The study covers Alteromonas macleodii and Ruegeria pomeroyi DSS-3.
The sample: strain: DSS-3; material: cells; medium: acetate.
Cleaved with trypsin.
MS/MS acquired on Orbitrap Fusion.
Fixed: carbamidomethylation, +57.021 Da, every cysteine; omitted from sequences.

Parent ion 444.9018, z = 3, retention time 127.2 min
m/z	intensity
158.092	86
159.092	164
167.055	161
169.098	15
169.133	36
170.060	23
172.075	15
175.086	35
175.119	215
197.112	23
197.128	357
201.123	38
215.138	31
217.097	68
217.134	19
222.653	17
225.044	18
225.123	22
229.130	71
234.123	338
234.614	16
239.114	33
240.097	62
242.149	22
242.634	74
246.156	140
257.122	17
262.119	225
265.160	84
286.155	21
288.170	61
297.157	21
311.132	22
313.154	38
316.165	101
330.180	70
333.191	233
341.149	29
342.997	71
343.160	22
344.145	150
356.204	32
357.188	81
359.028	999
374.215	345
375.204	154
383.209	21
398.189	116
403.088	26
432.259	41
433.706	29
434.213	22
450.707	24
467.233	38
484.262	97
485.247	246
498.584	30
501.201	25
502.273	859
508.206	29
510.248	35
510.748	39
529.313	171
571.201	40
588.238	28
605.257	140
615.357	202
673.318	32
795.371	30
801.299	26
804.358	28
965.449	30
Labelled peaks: y1 at 175.119, y2 at 246.156, y3 at 374.215, y4 at 502.273, y5 at 615.357, b2 at 262.119, b3 at 375.204, b5 at 605.257, y1-NH3 at 158.092, y2-NH3 at 229.130, y3-H2O at 356.204, y4-H2O at 484.262, y4-NH3 at 485.247, b3-H2O at 357.188, a2 at 234.123, int(LQ) at 242.149, int(QQ) at 257.122, int(IDD) at 344.145
Leading candidate: NFIDDLLQQAR [firm, 99%]
Error: +0.2 ppm
Explained intensity: 47%
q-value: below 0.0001
From protein: AAA+ ATPase domain-containing protein (SPOA0124, Q5LLA2)
Precursor neutral mass: 1331.684 Da